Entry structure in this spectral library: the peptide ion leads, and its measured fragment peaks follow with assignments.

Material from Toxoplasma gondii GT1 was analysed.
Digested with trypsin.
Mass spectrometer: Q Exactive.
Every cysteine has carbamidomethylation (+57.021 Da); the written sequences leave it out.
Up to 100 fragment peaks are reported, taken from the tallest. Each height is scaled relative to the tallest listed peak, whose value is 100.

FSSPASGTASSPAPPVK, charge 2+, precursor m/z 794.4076
- 120.0810|23 immonium F
- 129.1024|10 y1-H2O
- 130.0862|4 y1-NH3
- 141.1024|15 PA-CO internal
- 147.1130|9 y1
- 157.0972|9 SP-CO internal
- 159.0761|3 AS internal
- 169.0974|24 PA internal
- 175.1194|7
- 185.0923|11 SP internal
- 185.1653|7
- 186.1238|4
- 204.1343|4
- 207.1135|7 a2
- 213.1596|4
- 216.0991|4 ASG internal
- 217.0978|21 b2-H2O
- 235.1063|6 b2
- 238.1188|25 SPA-H2O internal
- 240.1343|3
- 254.1131|3
- 256.1297|25 SPA internal
- 282.1806|3
- 290.1467|4
- 294.1830|5 PPV internal
- 304.1295|19 b3-H2O
- 307.1412|3
- 312.1915|9
- 313.1505|4 PASG internal
- 317.2182|3
- 325.1514|9
- 325.2232|5 y3-H2O
- 343.1622|10 SSPA internal
- 343.2345|14 y3
- 345.1388|3
- 353.2177|3
- 394.1720|3
- 396.1878|6
- 412.1825|3
- 414.1982|4 PASGT internal
- 422.2783|5 y4-H2O
- 440.2876|100 y4
- 467.2234|5
- 472.2193|3 b5-H2O
- 483.2218|3
- 485.2386|5 PASGTA internal
- 490.2292|4 b5
- 540.7892|3 y12-H2O 2+
- 541.2418|4
- 554.2573|5
- 559.2535|3 b6-H2O
- 572.2709|5
- 586.3128|6
- 608.3779|31 y6
- 615.8279|5
- 623.2750|5
- 624.8335|26 y14-H2O 2+
- 633.8387|60 y14 2+
- 641.2831|7
- 656.3713|4
- 659.3246|6
- 659.8456|3
- 668.3499|18 y15-H2O 2+
- 677.3535|11 y15 2+
- 683.8796|4
- 692.8915|9
- 693.3846|3
- 695.4095|18 y7
- 741.8794|3
- 757.4233|5
- 758.4261|6
- 777.3773|3
- 782.4421|35 y8
- 788.3626|3 b9-H2O
- 791.3712|3
- 809.3818|6
- 827.3923|8
- 853.4780|37 y9
- 855.4766|3
- 865.4651|3
- 888.4396|3
- 896.4104|4
- 944.5139|4
- 954.5273|24 y10
- 993.5283|4
- 1011.5483|55 y11
- 1016.5026|3
- 1017.4837|6
- 1028.9598|4
- 1030.5491|4
- 1031.5554|4
- 1032.5625|5
- 1080.5784|10 y12-H2O
- 1098.5793|80 y12
- 1116.5573|6
- 1151.6017|4 y13-H2O
- 1169.6188|27 y13
- 1266.6707|30 y14
- 1353.6948|5 y15
- 1354.7173|5
Match probability: 0.99

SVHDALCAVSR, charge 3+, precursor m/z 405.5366
- 84.0450|16
- 84.0814|30
- 86.0970|100 immonium L/I
- 102.0552|6
- 104.0530|5
- 110.0718|24 immonium H
- 115.0867|5
- 116.0165|13
- 120.0811|16
- 127.0864|5
- 129.0658|6
- 129.1024|27
- 130.0871|13
- 133.0432|53 immonium C(cam)
- 136.0759|22
- 141.0669|4
- 143.1180|14 AV-CO internal
- 147.1130|26
- 158.0923|12 y1-NH3
- 159.1127|5 a2
- 171.0767|11
- 171.1133|5 AV internal
- 173.1299|4
- 175.1192|69 y1
- 183.1134|5
- 187.1071|4 b2
- 197.1290|4
- 201.1239|7
- 203.1016|4
- 204.0807|7 CA-CO internal
- 209.1994|39
- 222.6554|5
- 231.0977|4
- 232.0748|7 CA internal
- 241.6206|4
- 244.1397|4 y2-H2O
- 244.1656|6
- 245.1247|21 y2-NH3
- 249.1593|8
- 253.0930|20 HD internal
- 254.1305|6
- 258.1449|8 AVS internal
- 260.1967|11
- 262.1512|44 y2
- 270.1232|3
- 274.1022|14
- 277.1540|7
- 286.1389|9
- 287.6417|8 y5-H2O 2+
- 288.2017|5
- 289.1567|4
- 289.6508|11
- 296.6470|7 y5 2+
- 298.1630|30
- 301.1888|15
- 304.2599|6
- 304.2984|4
- 306.1181|4
- 310.6679|4
- 324.1289|13 HDA internal
- 324.1676|13 b3
- 331.1421|6 CAV internal
- 335.6337|4
- 361.2204|62 y3
- 378.1718|4
- 387.1891|13
- 397.2172|5
- 414.2451|5 y4-H2O
- 415.2276|6 y4-NH3
- 416.2127|5
- 421.1833|4 b4-H2O
- 423.2605|7
- 432.2567|96 y4
- 437.2159|6 y8-H2O 2+
- 439.1943|28 b4
- 440.2520|5
- 449.2039|7
- 451.1916|8
- 457.2756|4
- 482.2328|11 a5
- 492.2219|11 b5-H2O
- 496.3219|4
- 504.2821|4
- 510.2315|64 b5
- 510.3154|4
- 529.2966|7
- 536.3446|11
- 541.7510|5
- 561.2957|4
- 575.2638|8 y5-NH3
- 592.2872|50 y5
- 595.3187|10 a6
- 605.3076|7 b6-H2O
- 623.3157|25 b6
- 633.3535|4
- 644.3265|10
- 650.2930|4
- 692.3352|9
- 708.3928|13
- 783.3478|5 b7
Match probability: 0.99

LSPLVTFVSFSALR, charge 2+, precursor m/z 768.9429
- 110.0714|3
- 114.1690|3
- 115.0867|3
- 120.0807|58 immonium F
- 129.1018|12
- 130.0649|5
- 130.0860|3
- 136.0755|5
- 143.1174|3
- 147.1126|8
- 157.0962|3 SP-CO internal
- 159.0909|11
- 165.1017|6
- 169.1331|5
- 170.0922|8
- 173.1285|6 a2
- 175.1184|12 y1
- 183.1488|40 PL-CO internal
- 185.0913|4 SP internal
- 185.1650|3
- 197.1286|5
- 199.1786|3
- 200.1389|4
- 201.1232|6 b2
- 211.1434|49 PL internal
- 218.0962|4
- 226.1188|5
- 228.1336|2
- 228.1715|3
- 229.0640|3
- 229.0965|3
- 244.0919|16
- 244.1274|3
- 246.0914|4
- 246.1228|3
- 259.1074|22
- 261.1552|20
- 266.1499|3
- 274.1182|3
- 276.1335|22
- 280.1657|13 b3-H2O
- 282.2180|2
- 284.1589|4
- 294.1447|5
- 298.1752|17 b3
- 304.2654|8
- 310.2118|22 PLV internal
- 333.1919|3
- 374.1334|15
- 383.2636|6 a4
- 387.1659|3
- 388.1566|3
- 391.1599|28
- 391.2119|3
- 393.2473|7 b4-H2O
- 397.2454|4 SPLV internal
- 403.1608|3
- 405.1776|4
- 411.2606|11 b4
- 414.2704|6
- 446.2723|6 y4
- 447.2319|10
- 480.2803|3
- 484.1792|3
- 502.1859|8
- 510.3297|4 b5
- 520.2029|14
- 530.3311|2
- 534.2670|35
- 540.3195|4
- 558.3287|3 PLVTF internal
- 585.2706|3
- 593.3484|11
- 660.3829|3
- 668.8787|4 y12 2+
- 669.3886|4
- 678.2916|3
- 680.3718|33 y6
- 706.2831|3
- 713.3704|3
- 718.0502|3
- 730.3860|54
- 779.4404|37 y7
- 787.4094|3
- 807.3193|3
- 808.3380|2
- 813.4156|2
- 831.4357|22
- 926.5067|42 y8
- 928.4980|3
- 983.5149|3
- 1017.5149|8
- 1027.5553|100 y9
- 1048.5101|3
- 1114.5231|3
- 1126.6229|50 y10
- 1132.5410|17
- 1239.7118|11 y11
- 1336.7592|8 y12
- 1338.7330|3
Match probability: 0.99